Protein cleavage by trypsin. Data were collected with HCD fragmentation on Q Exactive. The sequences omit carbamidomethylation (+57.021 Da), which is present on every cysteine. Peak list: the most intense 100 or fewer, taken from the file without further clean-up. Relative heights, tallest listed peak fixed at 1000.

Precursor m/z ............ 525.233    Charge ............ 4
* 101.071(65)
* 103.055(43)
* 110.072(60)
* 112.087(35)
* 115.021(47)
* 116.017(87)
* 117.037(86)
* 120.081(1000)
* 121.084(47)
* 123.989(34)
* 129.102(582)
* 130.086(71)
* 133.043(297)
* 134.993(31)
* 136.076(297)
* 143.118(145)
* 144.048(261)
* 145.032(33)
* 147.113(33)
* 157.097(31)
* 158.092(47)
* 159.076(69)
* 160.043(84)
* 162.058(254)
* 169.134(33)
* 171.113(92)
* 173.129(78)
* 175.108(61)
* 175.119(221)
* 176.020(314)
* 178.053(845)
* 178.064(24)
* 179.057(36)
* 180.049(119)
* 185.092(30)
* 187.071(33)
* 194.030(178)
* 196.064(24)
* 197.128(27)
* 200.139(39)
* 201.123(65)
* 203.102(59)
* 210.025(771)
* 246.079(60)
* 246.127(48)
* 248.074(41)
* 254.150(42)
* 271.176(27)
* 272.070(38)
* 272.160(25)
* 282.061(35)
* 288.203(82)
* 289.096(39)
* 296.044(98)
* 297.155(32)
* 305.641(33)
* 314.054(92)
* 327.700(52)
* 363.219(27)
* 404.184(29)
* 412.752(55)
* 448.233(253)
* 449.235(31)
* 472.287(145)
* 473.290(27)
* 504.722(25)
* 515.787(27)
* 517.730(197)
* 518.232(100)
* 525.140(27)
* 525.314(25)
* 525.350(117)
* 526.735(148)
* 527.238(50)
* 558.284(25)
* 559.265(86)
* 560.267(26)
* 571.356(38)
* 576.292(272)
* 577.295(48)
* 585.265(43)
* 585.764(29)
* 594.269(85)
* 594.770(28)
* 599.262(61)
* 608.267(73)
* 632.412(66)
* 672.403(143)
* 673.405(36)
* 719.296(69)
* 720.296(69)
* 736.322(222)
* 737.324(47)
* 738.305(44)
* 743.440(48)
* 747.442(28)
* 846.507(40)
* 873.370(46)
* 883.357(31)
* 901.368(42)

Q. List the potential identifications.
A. DAKPEEHSGTYFCQCIR 0.99

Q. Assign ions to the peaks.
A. imm Q at 101.071, imm H at 110.072, imm R-NH3 at 112.087, imm F at 120.081, imm F isotope at 121.084, imm C(cam) at 133.043, imm Y at 136.076, y1-NH3 at 158.092, a2 at 159.076, y1 at 175.119, b2 at 187.071, y2-NH3 at 271.176, y2 at 288.203, b3-H2O at 297.155, b7^2+ at 404.184, y3 at 448.233, y3 isotope at 449.235, b10-H2O^2+ at 517.730, b10-H2O^2+ isotope at 518.232, y4-H2O at 558.284, y4-NH3 at 559.265, y4-NH3 isotope at 560.267, y4 at 576.292, y4 isotope at 577.295, b11-H2O^2+ at 599.262, b11^2+ at 608.267, y5-NH3 at 719.296, y5 at 736.322, y5 isotope at 737.324